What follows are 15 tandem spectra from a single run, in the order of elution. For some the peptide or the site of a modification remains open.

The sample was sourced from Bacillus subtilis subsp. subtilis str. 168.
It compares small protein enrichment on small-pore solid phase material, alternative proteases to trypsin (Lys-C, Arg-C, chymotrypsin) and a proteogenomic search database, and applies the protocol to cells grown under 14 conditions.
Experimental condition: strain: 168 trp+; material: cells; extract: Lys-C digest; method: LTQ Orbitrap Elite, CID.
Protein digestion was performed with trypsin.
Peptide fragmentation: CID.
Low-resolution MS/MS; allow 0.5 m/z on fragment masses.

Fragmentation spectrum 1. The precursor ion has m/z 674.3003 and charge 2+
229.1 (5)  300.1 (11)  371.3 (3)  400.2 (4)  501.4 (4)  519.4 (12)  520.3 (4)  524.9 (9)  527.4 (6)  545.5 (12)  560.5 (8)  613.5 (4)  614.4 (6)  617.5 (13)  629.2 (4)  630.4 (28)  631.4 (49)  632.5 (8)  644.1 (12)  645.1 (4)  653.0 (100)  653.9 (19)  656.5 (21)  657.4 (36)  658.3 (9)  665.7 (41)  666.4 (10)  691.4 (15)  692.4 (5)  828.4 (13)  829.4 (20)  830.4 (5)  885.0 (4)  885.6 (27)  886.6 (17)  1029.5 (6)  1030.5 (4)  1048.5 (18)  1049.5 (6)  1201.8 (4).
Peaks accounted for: 229.1 (b2), 300.1 (b3), 501.4 (y5-H2O), 519.4 (y5), 520.3 (b5), 524.9 (y10++), 560.5 (y11++), 617.5 (y12++), 657.4 (b6), 658.3 (b6 isotope), 665.7 (precursor-H2O++), 691.4 (y7), 692.4 (y7 isotope), 828.4 (y8), 829.4 (b8), 830.4 (b8 isotope), 885.6 (y9), 886.6 (y9 isotope), 1029.5 (b10), 1048.5 (y10), 1049.5 (y10 isotope), 1201.8 (b12)
Peptide call: (carb)-ANAYGHGDAETAK
Confidence in the match: 85%
Modified residues: carbamylation on the N-terminus | Elemental formula: C55H82N18O22

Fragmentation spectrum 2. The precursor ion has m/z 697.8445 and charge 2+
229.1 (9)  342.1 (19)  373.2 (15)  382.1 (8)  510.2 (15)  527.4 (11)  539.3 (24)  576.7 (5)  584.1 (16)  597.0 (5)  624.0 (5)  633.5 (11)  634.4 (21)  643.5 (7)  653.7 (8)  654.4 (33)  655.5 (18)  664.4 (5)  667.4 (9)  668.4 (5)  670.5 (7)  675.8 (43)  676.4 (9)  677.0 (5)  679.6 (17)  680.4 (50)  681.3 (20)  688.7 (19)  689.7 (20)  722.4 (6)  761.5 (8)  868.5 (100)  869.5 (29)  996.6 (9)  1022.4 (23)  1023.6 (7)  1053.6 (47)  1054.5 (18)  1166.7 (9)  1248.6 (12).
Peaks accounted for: 229.1 (b2), 342.1 (b3), 373.2 (y3), 382.1 (b4-NH3), 510.2 (b5-NH3), 527.4 (b5), 584.1 (y11++), 634.4 (y6), 688.7 (precursor-H2O++), 761.5 (b7), 868.5 (y8), 869.5 (y8 isotope), 996.6 (y9), 1022.4 (b10), 1053.6 (y10), 1054.5 (y10 isotope), 1166.7 (y11), 1248.6 (b12)
Peptide call: (cam)-GNIGQPHGGFPEK
Confidence in the match: 60%

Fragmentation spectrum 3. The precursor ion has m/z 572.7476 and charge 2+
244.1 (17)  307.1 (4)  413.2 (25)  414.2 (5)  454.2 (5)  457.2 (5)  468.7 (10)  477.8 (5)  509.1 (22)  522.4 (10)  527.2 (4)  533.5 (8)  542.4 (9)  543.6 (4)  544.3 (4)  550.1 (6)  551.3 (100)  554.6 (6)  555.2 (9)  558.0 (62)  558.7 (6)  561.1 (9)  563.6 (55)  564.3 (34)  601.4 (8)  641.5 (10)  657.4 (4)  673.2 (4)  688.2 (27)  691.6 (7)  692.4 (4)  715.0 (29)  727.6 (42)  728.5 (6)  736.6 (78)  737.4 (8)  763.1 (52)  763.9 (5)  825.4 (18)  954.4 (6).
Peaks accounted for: 307.1 (y2), 413.2 (y6++), 454.2 (y3), 457.2 (b3), 468.7 (y7-H2O++), 477.8 (y7++), 544.3 (b4), 563.6 (precursor-H2O++), 601.4 (y4), 673.2 (b5-H2O), 688.2 (y5), 825.4 (y6), 954.4 (y7)
Peptide call: (carb)-FEHSFFC(cam)K
Confidence in the match: 85%
Modified residues: carbamylation on the N-terminus and carbamidomethylation on C7 | Elemental formula: C53H69N13O14S

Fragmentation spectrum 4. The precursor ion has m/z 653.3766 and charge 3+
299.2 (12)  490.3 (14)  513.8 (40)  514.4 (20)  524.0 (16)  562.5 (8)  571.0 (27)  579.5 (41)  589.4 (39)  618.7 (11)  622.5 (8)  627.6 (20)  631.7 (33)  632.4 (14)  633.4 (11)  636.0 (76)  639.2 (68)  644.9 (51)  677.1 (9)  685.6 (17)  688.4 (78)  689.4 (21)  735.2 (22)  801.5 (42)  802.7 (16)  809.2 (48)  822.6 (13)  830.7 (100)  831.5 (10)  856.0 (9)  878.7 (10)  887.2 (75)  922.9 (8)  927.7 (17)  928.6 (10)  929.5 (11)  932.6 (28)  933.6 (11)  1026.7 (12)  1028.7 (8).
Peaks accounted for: 299.2 (b3), 490.3 (y4), 513.8 (y9++), 562.5 (y10-H2O++), 579.5 (b10++), 589.4 (y5), 636.0 (b11++), 685.6 (b12++), 688.4 (y6), 689.4 (y6 isotope), 735.2 (b13++), 801.5 (y7), 802.7 (y7 isotope), 830.7 (y14++), 856.0 (b15++), 887.2 (y15++), 922.9 (y16++), 929.5 (y8), 932.6 (b8), 933.6 (b8 isotope), 1026.7 (y9)
Peptide call: NALPHLK(carb)DPQIVVIETK
Confidence in the match: 40%
Lower-ranked matches: (carb)-NALPHLKDPQIVVIETK, 25%
The peaks do not settle the modification site.

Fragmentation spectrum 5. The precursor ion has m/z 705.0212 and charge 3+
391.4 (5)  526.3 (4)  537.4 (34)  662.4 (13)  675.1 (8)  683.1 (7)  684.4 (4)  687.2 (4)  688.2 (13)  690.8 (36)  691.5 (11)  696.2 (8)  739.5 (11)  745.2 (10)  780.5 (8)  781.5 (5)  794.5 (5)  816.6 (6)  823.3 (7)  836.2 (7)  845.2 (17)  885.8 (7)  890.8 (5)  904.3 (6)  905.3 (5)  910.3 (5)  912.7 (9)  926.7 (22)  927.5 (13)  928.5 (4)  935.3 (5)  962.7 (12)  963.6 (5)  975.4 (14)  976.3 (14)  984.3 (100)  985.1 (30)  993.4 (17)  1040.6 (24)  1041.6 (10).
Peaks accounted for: 537.4 (y8++), 688.2 (y10++), 739.5 (b7), 745.2 (b12++), 780.5 (y12++), 794.5 (b13++), 845.2 (b14++), 910.3 (y7), 926.7 (b15++), 975.4 (b16-NH3++ or b16-H2O++), 984.3 (b16++), 1040.6 (b9), 1041.6 (b9 isotope)
Peptide call: (carb)-GLIRAGQWDYERVTYDK
Confidence in the match: 80%

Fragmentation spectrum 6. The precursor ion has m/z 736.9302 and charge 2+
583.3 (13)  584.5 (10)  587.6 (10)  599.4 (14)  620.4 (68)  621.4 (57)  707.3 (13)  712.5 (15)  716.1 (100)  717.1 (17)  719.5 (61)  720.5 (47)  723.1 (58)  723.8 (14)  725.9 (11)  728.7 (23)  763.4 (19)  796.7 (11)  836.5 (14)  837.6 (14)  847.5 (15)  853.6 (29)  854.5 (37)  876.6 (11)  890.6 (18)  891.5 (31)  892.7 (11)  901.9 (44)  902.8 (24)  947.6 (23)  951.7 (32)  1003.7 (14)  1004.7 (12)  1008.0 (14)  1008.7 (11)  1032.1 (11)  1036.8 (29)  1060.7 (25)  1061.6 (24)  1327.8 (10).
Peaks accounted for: 583.3 (b6), 587.6 (y10++), 620.4 (y5), 719.5 (y6), 836.5 (b8-NH3), 853.6 (b8), 890.6 (y7), 1003.7 (y8), 1060.7 (y9)
Peptide call: AVELGLK(carb)VPNYVK
Confidence in the match: 90%
Modified residues: carbamylation on K7 | Elemental formula: C68H113N17O19

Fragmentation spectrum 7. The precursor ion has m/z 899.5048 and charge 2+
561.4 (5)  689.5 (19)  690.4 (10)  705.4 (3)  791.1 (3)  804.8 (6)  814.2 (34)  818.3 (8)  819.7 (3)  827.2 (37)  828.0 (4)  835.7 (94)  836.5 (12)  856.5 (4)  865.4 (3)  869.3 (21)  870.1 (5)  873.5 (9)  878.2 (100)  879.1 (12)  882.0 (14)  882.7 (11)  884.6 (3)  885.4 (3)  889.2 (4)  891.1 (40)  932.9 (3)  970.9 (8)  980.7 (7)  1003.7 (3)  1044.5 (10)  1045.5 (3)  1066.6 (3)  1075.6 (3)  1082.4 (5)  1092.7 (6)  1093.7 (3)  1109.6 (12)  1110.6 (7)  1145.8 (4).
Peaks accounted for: 689.5 (y6), 690.4 (y6 isotope), 814.2 (y14++), 818.3 (y7), 980.7 (b9), 1044.5 (y9), 1045.5 (y9 isotope), 1092.7 (b10-NH3), 1093.7 (b10-NH3 isotope), 1109.6 (b10), 1110.6 (b10 isotope), 1145.8 (y10)
Peptide call: (carb)-AGLIRVTPEELRAMAK
Confidence in the match: 35%

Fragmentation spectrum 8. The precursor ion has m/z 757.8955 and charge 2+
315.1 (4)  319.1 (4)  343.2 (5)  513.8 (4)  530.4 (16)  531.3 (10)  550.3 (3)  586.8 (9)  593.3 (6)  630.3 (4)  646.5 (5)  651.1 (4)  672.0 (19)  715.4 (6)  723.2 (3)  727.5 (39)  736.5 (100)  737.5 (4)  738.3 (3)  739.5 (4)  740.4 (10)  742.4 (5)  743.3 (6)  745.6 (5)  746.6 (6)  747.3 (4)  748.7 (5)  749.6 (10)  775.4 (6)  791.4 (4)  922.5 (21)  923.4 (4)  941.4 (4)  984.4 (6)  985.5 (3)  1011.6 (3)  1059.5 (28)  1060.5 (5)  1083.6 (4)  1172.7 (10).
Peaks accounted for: 315.1 (a3), 319.1 (y3), 343.2 (b3), 530.4 (y9++), 531.3 (y5), 586.8 (y10++), 593.3 (b5), 672.0 (y12++), 740.4 (b6), 775.4 (y7), 922.5 (y8), 923.4 (y8 isotope), 984.4 (b8), 985.5 (b8 isotope), 1059.5 (y9), 1060.5 (y9 isotope), 1083.6 (b9), 1172.7 (y10)
Peptide call: (carb)-EGIIHFEDVITAK
Confidence in the match: 85%
Modified residues: carbamylation on the N-terminus | Elemental formula: C68H107N17O22

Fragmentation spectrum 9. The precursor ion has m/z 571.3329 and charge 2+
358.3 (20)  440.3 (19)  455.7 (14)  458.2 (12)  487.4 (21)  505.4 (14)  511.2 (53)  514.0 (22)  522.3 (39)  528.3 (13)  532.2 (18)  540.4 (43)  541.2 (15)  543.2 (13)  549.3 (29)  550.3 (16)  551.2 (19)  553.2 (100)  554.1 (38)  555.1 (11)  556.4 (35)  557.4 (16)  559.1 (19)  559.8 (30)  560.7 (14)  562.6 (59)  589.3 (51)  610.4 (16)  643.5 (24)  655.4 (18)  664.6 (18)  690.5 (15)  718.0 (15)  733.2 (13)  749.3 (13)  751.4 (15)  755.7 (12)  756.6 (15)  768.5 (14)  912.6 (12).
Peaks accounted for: -
Peptide call: no confident match

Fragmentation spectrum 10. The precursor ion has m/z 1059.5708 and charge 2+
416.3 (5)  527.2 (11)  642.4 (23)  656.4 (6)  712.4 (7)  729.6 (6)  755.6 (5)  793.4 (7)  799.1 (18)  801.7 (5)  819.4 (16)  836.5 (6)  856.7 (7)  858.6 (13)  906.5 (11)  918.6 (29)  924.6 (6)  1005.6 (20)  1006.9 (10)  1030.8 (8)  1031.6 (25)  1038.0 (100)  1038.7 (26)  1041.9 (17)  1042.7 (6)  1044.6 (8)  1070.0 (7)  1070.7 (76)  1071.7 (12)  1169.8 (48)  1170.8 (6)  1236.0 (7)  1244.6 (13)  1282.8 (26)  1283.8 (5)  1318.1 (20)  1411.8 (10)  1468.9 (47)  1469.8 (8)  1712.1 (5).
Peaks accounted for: 416.3 (y4), 642.4 (y12++), 729.6 (y7), 799.1 (y15++), 819.4 (b7-NH3), 836.5 (b7), 856.7 (y16++), 858.6 (y8), 1031.6 (b9-NH3), 1070.7 (y10), 1071.7 (y10 isotope), 1169.8 (y11), 1170.8 (y11 isotope), 1282.8 (y12), 1283.8 (y12 isotope), 1411.8 (y13), 1468.9 (y14), 1469.8 (y14 isotope), 1712.1 (y16)
Peptide call: (carb)-SYIDKGELVPDEVTIGIVK
Confidence in the match: 85%
Modified residues: carbamylation on the N-terminus | Elemental formula: C95H156N22O32

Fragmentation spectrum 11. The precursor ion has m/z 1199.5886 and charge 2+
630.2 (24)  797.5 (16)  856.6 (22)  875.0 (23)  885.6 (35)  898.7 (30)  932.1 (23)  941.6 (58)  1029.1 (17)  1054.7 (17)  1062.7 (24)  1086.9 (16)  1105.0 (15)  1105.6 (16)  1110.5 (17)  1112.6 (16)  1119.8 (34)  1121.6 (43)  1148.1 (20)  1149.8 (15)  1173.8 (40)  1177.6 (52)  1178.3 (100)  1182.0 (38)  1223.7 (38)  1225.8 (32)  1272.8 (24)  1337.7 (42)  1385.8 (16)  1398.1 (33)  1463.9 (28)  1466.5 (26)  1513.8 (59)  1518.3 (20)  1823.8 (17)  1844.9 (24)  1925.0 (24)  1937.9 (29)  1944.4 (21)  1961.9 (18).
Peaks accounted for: 885.6 (y8 or b8), 1062.7 (y20-H2O++), 1119.8 (y21-H2O++), 1173.8 (y11), 1225.8 (b11), 1272.8 (y12), 1385.8 (y13 or b12), 1513.8 (y14 or b14), 1823.8 (b17)
Peptide call: (carb)-VNVGEETLQIVC(cam)GAPNVDQGQK
Confidence in the match: 35%

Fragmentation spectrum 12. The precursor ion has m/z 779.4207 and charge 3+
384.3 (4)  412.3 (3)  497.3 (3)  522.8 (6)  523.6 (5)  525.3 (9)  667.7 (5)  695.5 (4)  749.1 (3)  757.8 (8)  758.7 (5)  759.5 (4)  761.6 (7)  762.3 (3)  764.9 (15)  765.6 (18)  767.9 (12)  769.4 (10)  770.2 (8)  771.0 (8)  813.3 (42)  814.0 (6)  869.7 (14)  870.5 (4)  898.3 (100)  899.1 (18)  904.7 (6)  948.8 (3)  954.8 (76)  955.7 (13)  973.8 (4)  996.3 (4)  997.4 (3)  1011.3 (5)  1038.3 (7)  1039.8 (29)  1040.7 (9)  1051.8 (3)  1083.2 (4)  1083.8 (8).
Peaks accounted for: 522.8 (y9++), 525.3 (b5-NH3), 769.4 (y14++), 813.3 (y15++), 869.7 (y16++), 898.3 (y17++), 954.8 (y18++), 1011.3 (y19++), 1039.8 (y20++), 1083.2 (y21++)
Peptide call: K(carb)SGLLGISGFSSDLRDIVEATK
Confidence in the match: 20%
Lower-ranked matches: (carb)-KSGLLGISGFSSDLRDIVEATK, 20%
The peaks do not settle the modification site.

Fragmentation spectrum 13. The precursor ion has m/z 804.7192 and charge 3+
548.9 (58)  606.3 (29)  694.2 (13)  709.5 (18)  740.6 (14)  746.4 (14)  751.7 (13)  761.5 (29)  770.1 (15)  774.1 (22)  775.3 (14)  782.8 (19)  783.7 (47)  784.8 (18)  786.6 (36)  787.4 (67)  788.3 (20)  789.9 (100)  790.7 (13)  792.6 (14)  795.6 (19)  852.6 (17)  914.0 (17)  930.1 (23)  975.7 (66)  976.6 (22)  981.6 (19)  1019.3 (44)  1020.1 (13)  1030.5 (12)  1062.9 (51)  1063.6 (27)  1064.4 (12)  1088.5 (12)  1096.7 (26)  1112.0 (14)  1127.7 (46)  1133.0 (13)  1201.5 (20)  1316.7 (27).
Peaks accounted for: 548.9 (y10++), 606.3 (y11++), 770.1 (y14++), 795.6 (y7), 852.6 (y8), 981.6 (y9-H2O), 1088.5 (b10), 1096.7 (y10), 1201.5 (b11), 1316.7 (b12)
Peptide call: (carb)-EYVTGSHGDVLDPFGGSIDIYK
Confidence in the match: 20%
Lower-ranked matches: (carb)-EYVTGSHGDVIDPFGGSIDIYK, 20%
The I/L forms fit the peaks equally well.

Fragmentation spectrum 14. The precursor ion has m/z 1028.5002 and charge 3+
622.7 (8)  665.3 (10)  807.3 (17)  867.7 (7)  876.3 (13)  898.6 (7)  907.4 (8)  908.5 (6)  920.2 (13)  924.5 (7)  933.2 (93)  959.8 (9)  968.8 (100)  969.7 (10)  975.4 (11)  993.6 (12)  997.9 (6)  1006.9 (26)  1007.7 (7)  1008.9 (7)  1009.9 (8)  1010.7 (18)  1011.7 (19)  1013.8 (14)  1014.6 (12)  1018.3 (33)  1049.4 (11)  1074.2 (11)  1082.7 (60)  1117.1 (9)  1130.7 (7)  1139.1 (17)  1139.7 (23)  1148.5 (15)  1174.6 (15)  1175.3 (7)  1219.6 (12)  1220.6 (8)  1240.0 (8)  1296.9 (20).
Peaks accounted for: 807.3 (b7), 876.3 (y16++), 898.6 (y8-NH3), 933.2 (y17++), 968.8 (y18++), 1008.9 (y19-H2O++), 1018.3 (y19++), 1049.4 (b9), 1082.7 (y20++), 1139.1 (y21++), 1148.5 (b10), 1174.6 (y22++), 1219.6 (b11), 1220.6 (b11 isotope), 1296.9 (y24++)
Peptide call: (carb)-VSDFDEALEVANNTEYGLTGAVITNNRK
Confidence in the match: 40%

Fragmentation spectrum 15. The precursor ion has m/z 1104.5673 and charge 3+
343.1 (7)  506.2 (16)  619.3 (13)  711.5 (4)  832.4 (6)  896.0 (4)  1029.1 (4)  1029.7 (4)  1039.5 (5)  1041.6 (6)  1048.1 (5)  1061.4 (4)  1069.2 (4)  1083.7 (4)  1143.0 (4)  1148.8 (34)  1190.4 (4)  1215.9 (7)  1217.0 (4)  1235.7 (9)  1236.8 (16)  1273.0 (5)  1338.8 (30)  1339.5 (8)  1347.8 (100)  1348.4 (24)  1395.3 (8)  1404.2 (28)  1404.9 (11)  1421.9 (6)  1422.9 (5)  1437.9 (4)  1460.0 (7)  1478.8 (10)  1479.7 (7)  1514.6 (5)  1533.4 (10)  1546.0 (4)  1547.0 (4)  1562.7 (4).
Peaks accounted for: 343.1 (b3), 506.2 (b4), 619.3 (b5), 711.5 (y12++), 1029.7 (b9), 1148.8 (y10), 1235.7 (y11), 1404.2 (y25++), 1421.9 (y12), 1422.9 (y12 isotope), 1437.9 (b12), 1478.8 (y13), 1479.7 (y13 isotope)
Peptide call: (carb)-ELGYLPEALFNFIGLLGWSPVGEEELFTK
Confidence in the match: 40%